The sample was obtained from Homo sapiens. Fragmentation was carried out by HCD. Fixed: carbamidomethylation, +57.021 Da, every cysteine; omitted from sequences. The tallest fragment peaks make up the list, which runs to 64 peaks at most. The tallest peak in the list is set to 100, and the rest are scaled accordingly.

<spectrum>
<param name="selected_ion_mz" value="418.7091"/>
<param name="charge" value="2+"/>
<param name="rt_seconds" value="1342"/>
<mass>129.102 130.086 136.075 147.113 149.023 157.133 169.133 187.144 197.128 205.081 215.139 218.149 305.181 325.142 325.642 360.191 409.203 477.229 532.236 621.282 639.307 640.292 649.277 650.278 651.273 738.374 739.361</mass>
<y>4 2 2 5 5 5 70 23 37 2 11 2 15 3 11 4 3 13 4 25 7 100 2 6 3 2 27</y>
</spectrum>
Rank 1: PVYGN(deam)SAK (99%)
Modified residues: deamidation on N5
Monoisotopic mass: 835.4076 Da
Error: -4.7 ppm
Bonds covered: 6 of 7
Protein match: Cadherin-8 (CDH8, P55286)
Precursor neutral mass: 835.404 Da
Order taken from the database: G4-N5
Peak assignments: 640.292 is y6; 169.133 is a2; 197.128 is b2; 739.361 is y7; 305.181 is y3; 477.229 is y5; 147.113 is y1; 129.102 is y1-H2O; 360.191 is b3; 532.236 is b5; 130.086 is y1-NH3; 218.149 is y2; 136.075 is imm Y